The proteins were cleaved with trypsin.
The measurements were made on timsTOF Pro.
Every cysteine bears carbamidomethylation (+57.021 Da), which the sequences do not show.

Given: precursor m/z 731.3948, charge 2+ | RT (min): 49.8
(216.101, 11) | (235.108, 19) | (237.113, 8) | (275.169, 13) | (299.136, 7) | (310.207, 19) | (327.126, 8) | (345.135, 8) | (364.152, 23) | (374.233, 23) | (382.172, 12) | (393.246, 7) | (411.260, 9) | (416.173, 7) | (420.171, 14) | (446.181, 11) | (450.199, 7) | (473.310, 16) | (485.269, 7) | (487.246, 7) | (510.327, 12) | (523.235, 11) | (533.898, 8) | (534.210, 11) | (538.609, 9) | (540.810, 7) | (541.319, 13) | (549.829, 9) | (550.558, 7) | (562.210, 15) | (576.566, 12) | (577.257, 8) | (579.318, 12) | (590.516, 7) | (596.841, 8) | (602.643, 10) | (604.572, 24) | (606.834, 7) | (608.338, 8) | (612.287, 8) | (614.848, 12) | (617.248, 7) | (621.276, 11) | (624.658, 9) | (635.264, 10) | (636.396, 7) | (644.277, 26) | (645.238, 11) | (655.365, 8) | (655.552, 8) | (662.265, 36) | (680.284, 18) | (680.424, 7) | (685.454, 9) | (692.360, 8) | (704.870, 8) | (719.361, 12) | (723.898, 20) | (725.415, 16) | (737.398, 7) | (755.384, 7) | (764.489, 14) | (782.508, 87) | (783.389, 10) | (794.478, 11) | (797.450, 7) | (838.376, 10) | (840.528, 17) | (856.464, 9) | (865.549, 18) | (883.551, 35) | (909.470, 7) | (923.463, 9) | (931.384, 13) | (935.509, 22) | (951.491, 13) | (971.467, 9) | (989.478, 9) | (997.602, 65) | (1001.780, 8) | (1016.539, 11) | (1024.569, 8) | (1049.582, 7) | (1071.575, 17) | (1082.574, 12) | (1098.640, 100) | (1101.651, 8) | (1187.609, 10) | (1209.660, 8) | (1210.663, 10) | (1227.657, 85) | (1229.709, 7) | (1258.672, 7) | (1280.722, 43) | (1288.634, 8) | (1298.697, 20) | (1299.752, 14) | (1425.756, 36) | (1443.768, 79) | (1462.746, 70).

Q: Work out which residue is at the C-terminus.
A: Lysine, i.e. K.

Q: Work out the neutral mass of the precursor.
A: 1460.775 Da; that is (m/z − 1.00728) times 2.

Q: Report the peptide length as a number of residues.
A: The peptide is 14 residues long.

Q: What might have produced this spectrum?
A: YAETNTPLVVVAGK
Assignment confidence: almost certain, 99%
Also possible: none

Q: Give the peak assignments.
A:
- 235.108: b2
- 275.169: y3
- 327.126: internal-ETN-H2O
- 345.135: internal-ETN
- 364.152: b3
- 374.233: y4
- 411.260: internal-TPLV
- 416.173: internal-AETN
- 473.310: y5
- 540.810: y11-H2O++
- 541.319: y11-NH3++
- 549.829: y11++
- 562.210: b5-NH3
- 662.265: b6-H2O
- 680.284: b6
- 685.454: y7
- 782.508: y8
- 865.549: y9-H2O
- 883.551: y9
- 971.467: b9-H2O
- 989.478: b9
- 997.602: y10
- 1098.640: y11
- 1187.609: b11
- 1209.660: y12-H2O
- 1210.663: y12-NH3
- 1258.672: b12
- 1280.722: y13-H2O
- 1298.697: y13

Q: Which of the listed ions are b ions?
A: b2, b3, b6, b9, b11 and b12.

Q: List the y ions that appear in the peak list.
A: y3, y4, y5, y7, y8, y9, y10, y11 and y13.

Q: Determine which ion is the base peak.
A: m/z 1098.640 is due to y11, that is, the last 11 residues (TNTPLVVVAGK), charge 1+.